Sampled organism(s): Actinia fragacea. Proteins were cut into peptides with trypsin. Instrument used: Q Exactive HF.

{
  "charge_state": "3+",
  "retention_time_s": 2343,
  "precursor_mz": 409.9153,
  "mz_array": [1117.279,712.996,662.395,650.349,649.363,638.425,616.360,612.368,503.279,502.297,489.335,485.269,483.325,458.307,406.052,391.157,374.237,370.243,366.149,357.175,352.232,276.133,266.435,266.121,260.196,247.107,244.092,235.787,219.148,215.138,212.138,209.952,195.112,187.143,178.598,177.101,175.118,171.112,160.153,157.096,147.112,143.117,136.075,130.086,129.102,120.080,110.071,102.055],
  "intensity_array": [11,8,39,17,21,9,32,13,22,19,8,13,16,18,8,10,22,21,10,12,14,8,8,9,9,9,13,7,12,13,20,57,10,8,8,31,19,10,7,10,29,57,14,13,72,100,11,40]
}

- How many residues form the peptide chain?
  Residue count: 10.

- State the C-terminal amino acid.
  Lysine, written K.

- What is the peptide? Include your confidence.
  KLQLEIENLK
Match probability: 0.99

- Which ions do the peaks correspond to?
  102.055 immonium E, 129.102 y1-18, 130.086 y1-17, 147.112 y1, 260.196 y2, 352.232 b3-18, 357.175 int(IEN), 370.243 b3, 374.237 y3, 483.325 b4, 485.269 y4-18, 503.279 y4, 612.368 b5, 616.360 y5